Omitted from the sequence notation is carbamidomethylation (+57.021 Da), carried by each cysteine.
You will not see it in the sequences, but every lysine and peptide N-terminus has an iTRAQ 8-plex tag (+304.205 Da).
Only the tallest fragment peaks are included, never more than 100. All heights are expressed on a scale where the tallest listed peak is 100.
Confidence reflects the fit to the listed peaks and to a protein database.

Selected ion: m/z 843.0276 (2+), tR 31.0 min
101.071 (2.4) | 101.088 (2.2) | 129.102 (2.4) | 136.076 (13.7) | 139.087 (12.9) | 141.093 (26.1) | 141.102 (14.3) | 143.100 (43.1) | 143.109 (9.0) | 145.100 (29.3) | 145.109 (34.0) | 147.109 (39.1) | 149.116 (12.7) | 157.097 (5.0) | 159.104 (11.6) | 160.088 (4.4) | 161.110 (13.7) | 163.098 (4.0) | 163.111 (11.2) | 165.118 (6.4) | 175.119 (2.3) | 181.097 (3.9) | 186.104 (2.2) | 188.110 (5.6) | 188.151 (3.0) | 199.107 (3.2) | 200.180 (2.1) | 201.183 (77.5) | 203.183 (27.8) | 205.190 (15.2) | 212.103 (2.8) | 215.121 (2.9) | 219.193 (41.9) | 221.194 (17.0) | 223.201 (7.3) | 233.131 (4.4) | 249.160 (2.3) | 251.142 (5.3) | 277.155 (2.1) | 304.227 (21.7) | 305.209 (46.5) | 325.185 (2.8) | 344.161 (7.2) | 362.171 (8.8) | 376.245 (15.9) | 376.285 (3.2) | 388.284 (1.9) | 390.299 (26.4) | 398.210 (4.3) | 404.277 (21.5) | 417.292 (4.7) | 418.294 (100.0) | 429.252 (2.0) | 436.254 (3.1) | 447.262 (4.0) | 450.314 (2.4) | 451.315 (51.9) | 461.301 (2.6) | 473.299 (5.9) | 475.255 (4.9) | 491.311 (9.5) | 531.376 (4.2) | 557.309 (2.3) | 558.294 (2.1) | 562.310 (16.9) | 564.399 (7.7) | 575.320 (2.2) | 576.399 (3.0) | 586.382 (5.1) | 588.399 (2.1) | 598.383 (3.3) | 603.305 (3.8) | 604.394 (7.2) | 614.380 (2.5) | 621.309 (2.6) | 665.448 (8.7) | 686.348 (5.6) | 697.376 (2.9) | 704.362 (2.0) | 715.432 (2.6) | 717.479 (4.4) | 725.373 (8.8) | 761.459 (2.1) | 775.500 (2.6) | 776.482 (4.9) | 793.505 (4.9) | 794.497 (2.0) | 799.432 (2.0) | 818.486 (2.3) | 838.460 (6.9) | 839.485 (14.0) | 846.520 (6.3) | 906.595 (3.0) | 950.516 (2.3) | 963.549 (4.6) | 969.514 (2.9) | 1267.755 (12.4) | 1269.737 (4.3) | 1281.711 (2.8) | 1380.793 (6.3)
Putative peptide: IPTYIQTIK (0.99)
Modifications: only the fixed ones
Bonds covered: 6 of 8
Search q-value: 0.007
Protein match: Small ribosomal subunit protein uS9 (rpsI, B0JY34)
Protein positions: 48-56
Measured neutral mass: 1684.041 Da
Order not shown by the fragments: P2-Y4
Labelled peaks: 101.071 immonium Q, 136.076 immonium Y, 305.209 cleaved tag, 344.161 internal PTY-H2O, 362.171 internal PTY, 390.299 a1, 418.294 b1, 451.315 y1, 475.255 internal PTYI, 564.399 y2, 588.399 a3, 598.383 b3-H2O, 665.448 y3, 704.362 internal PTYIQT, 761.459 b4-H2O, 775.500 y4-H2O, 776.482 y4-NH3, 793.505 y4, 906.595 y5, 1267.755 y8

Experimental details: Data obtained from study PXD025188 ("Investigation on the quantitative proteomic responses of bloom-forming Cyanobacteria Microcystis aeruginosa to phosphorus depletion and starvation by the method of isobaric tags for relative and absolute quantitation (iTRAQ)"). Sample source (organism): Microcystis aeruginosa. Conditions of this sample: strain: FACHB-905; material: cells; medium: BG-11 with varied phosphorus; time: 7 days; mixed conditions: phosphorus 5.4 mg/L (2 replicates), 0.054 mg/L (3 replicates), 0 mg/L (3 replicates); fraction: SCX fraction 6. Proteins were cut into peptides with trypsin. Instrument and fragmentation method: Q Exactive HF, HCD.